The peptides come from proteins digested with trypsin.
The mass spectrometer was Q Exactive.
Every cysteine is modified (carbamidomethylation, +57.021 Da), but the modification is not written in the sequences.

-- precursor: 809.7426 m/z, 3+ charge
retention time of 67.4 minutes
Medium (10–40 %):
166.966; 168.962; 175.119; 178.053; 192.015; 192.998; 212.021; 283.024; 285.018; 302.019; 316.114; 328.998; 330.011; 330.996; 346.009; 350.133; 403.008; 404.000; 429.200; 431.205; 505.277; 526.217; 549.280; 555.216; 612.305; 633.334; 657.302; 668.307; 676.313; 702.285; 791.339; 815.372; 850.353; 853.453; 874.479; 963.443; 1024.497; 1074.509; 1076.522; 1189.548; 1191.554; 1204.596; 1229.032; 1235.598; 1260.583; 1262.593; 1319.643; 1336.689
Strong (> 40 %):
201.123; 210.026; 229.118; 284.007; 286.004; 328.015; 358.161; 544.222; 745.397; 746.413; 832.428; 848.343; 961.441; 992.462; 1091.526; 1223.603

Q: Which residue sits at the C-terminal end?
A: It is arginine (R).

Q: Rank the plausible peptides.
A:
  KSAAFQIQSFDIVCSPVWTSR, 99%

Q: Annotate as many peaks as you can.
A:
y(1)	175.119
int. SFD	350.133
b(5)	505.277
y(4)	549.280
b(11)++	612.305
b(6)	633.334
y(6)	745.397
b(7)	746.413
y(7)	832.428
b(8)	874.479
y(8)	992.462
b(18)-NH3++	1024.497
y(9)-NH3	1074.509
y(9)	1091.526
b(11)	1223.603
y(11)	1319.643
b(12)	1336.689

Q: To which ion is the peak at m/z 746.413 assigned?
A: What appears at m/z 746.413 is b(7), namely the first 7 residues (KSAAFQI), charge 1+.

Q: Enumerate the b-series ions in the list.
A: b5, b6, b7, b8, b11 and b12.